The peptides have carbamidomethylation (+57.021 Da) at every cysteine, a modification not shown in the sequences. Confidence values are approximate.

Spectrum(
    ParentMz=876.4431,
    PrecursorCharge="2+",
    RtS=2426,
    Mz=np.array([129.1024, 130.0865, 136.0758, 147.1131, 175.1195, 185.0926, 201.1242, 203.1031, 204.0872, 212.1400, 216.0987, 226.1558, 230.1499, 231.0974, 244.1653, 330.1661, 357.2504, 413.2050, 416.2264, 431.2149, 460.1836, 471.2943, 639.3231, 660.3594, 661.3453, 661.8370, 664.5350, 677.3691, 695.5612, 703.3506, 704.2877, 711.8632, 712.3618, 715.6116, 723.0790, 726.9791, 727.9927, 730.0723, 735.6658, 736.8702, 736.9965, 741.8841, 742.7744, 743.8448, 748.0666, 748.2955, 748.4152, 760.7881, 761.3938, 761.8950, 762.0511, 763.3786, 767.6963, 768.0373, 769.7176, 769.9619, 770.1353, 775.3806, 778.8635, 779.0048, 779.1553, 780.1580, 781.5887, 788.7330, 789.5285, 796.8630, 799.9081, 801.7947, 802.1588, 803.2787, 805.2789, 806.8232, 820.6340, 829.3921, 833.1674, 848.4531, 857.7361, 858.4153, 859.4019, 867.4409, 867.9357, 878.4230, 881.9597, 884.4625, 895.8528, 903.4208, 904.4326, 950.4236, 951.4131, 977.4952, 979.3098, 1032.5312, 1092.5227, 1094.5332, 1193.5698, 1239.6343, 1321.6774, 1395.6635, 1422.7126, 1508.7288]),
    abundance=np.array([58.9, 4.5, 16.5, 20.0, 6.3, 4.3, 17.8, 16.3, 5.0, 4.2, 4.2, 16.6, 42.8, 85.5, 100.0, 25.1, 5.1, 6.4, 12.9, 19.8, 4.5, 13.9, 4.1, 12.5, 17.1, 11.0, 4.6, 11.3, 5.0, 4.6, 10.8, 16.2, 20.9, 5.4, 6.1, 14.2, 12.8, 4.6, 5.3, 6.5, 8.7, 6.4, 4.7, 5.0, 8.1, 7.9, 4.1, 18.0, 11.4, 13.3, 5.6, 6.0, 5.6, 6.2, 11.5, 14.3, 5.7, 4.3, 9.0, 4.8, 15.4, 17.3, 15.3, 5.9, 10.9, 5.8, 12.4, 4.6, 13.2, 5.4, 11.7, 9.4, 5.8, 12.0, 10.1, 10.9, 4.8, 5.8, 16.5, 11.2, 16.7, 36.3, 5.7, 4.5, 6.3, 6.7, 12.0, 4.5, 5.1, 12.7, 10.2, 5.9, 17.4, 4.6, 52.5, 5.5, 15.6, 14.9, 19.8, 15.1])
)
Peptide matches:
1) TEVTKTDETFENLPK, very high
Chemical formula: C76H122N18O29
Calculated monoisotopic mass: 1750.8625 Da
Precursor error: +5.2 ppm
Share of listed intensity explained: 54%
Bonds covered: 11 of 14
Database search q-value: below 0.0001
Protein: Ankyrin-2 (ANK2, Q01484)
Measured neutral mass: 1750.872 Da
Fragment assignments: {"129.10": "y1-H2O", "130.09": "y1-NH3", "147.11": "y1", "201.12": "internal-VT", "203.10": "a2", "212.14": "internal-TK-H2O", "226.16": "y2-H2O", "230.15": "internal-TK", "231.10": "b2", "244.17": "y2", "330.17": "b3", "357.25": "y3", "413.21": "b4-H2O", "431.21": "b4", "471.29": "y4", "660.36": "b6", "703.35": "y12-NH3^2", "711.86": "y12^2", "712.36": "y12^2 iso1", "761.39": "y13^2", "761.90": "y13^2 iso1", "775.38": "b7", "848.45": "y7", "867.44": "p-H2O^2", "867.94": "p-NH3^2", "904.43": "b8", "977.50": "y8", "1092.52": "y9", "1193.57": "y10", "1321.68": "y11", "1422.71": "y12", "1508.73": "b13"}

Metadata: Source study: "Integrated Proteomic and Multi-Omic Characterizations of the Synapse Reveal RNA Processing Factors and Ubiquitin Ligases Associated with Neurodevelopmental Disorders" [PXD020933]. The study covers Homo sapiens and Mus musculus. The sample: strain: hiPSC-derived induced neurons; material: induced neurons; time: 3 weeks; extract: postsynaptic density fraction. Enzyme used for proteolysis: trypsin. How were the spectra acquired? On Q Exactive, using HCD.